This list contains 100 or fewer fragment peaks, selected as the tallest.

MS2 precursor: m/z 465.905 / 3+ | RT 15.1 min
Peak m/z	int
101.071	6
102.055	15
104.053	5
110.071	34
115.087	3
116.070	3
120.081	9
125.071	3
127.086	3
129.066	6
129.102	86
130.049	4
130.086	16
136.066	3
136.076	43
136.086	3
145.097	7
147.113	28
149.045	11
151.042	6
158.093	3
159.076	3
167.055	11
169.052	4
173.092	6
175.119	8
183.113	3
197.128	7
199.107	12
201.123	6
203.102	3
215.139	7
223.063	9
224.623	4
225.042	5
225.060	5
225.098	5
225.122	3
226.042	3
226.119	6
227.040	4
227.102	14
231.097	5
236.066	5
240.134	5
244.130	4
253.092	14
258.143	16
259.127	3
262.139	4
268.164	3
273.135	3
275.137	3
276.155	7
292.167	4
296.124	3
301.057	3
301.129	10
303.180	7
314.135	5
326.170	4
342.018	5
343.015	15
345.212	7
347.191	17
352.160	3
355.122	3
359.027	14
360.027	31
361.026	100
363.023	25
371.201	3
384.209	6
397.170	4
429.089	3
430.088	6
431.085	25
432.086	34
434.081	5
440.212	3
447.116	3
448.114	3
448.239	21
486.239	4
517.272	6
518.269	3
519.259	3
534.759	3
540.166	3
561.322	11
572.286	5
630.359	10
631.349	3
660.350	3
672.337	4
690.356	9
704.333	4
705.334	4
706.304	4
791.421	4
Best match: YKPESTELTAEK (99%)
Mods: none; Monoisotopic mass: 1394.6929 Da; Matched intensity: 30%; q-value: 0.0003; Species: Canis lupus; Observed mass: 1394.693 Da
Interpreted peaks: 102.055 [immonium E] | 129.102 [y1-H2O] | 130.086 [y1-NH3] | 136.076 [immonium Y] | 147.113 [y1] | 224.623 [y4++] | 258.143 [y2-H2O] | 259.127 [y2-NH3] | 275.137 [b2-NH3] | 276.155 [y2] | 292.167 [b2] | 296.124 [int(PES-H2O)] | 314.135 [int(PES)] | 347.191 [y3] | 448.239 [y4] | 561.322 [y5] | 791.421 [y7]

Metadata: The sample originates from Canis lupus familiaris. The sample: strain: MDCK; material: cells; genotype: FLAG-tagged ASK1 stable expression with tetracycline-inducible Scrib shRNA; extract: biotin switch, anti-FLAG immunoprecipitation of ASK1, trypsin digest. The proteins underwent trypsin digestion. The measurements were made on Q Exactive.